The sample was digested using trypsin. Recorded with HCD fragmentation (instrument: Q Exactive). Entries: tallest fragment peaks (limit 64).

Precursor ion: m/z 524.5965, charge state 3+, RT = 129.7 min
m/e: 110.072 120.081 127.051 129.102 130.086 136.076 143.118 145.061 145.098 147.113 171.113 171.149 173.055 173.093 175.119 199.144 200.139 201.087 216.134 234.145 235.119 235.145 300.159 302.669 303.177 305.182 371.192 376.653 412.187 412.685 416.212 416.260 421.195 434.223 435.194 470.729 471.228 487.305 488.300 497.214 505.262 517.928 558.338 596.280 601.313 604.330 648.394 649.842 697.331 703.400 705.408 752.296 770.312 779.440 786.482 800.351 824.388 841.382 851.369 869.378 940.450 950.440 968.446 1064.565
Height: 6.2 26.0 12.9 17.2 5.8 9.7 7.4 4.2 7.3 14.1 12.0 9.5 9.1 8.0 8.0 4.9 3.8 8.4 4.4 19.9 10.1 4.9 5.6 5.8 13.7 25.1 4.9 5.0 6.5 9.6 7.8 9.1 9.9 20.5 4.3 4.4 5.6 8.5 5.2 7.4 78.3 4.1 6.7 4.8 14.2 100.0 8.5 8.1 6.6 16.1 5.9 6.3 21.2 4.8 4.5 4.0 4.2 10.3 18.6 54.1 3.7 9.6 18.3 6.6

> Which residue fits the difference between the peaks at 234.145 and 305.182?
They sit 71.037 apart, and that matches alanine (A) (residue mass 71.037).

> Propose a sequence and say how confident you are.
GDTPHFDVVVAEASK (99%)

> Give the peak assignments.
110.072 → imm. H
120.081 → imm. F
129.102 → y1-18
130.086 → y1-17
143.118 → VA-28 internal
145.061 → a2
147.113 → y1
171.113 → VA internal
171.149 → VV-28 internal
173.055 → b2
173.093 → AE-28 internal
199.144 → VV internal
201.087 → AE internal
216.134 → y2-18
234.145 → y2
235.119 → PH internal
235.145 → y2 M+1
302.669 → y6(2+)
305.182 → y3
371.192 → VAEA internal
376.653 → b7-18(2+)
416.212 → y4-18
434.223 → y4
435.194 → b8(2+)
497.214 → PHFD internal
505.262 → y5
596.280 → PHFDV internal
601.313 → y11(2+)
604.330 → y6
649.842 → y12(2+)
703.400 → y7
752.296 → b7-18
770.312 → b7
841.382 → a8
851.369 → b8-18
869.378 → b8
940.450 → a9
950.440 → b9-18
968.446 → b9
1064.565 → y10

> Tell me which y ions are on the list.
y1, y2, y3, y4, y5, y6, y7, y10, y11 and y12.

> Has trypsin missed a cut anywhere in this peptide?
No, none.

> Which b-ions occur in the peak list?
b2, b7, b8 and b9.